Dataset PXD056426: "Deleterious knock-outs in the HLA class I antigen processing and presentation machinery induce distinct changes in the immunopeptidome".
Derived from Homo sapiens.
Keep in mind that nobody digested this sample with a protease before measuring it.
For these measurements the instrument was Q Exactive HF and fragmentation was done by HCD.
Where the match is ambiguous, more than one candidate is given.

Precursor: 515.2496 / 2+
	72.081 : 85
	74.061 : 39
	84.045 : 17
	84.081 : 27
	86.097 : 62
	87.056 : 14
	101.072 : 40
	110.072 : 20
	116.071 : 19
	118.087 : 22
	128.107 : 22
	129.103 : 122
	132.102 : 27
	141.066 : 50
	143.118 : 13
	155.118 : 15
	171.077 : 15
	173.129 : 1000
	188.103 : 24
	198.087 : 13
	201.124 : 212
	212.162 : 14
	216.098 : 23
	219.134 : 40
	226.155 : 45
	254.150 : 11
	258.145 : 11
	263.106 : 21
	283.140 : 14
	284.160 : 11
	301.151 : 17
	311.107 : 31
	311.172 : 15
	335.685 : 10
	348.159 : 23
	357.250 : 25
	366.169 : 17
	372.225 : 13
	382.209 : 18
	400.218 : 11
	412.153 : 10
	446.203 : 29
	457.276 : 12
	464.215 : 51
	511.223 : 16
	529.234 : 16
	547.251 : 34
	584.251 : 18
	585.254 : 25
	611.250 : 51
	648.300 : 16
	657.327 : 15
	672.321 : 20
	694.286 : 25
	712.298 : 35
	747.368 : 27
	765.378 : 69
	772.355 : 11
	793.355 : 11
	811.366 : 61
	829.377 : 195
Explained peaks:
- Imm-V, 72.081
- a1, 74.061
- Imm-K-17, 84.081
- y1, 118.087
- a2, 173.129
- b2, 201.124
- y2, 219.134
- b3, 258.145
- int(GDK), 301.151
- int(YM[Oxidation]), 311.107
- y3-18, 348.159
- y3, 366.169
- int(VGDK), 400.218
- int(YM[Oxidation]T), 412.153
- int(GDKY), 464.215
- y4-18, 511.223
- y4, 529.234
- y5, 657.327
- b7-64, 747.368
- y7-64, 765.378
- y6, 772.355
- b7-18, 793.355
- b7, 811.366
- y7, 829.377
Top candidate: TVGDKYM[Oxidation]TV - high
Molecular formula: C44H72N10O16S
Calculated monoisotopic mass: 1028.4848 Da
Error: -0.2 ppm
Share of listed intensity explained: 68%
Bonds covered: 7 of 8
Taxon: Homo sapiens
Stretches of unproven order: T1-V2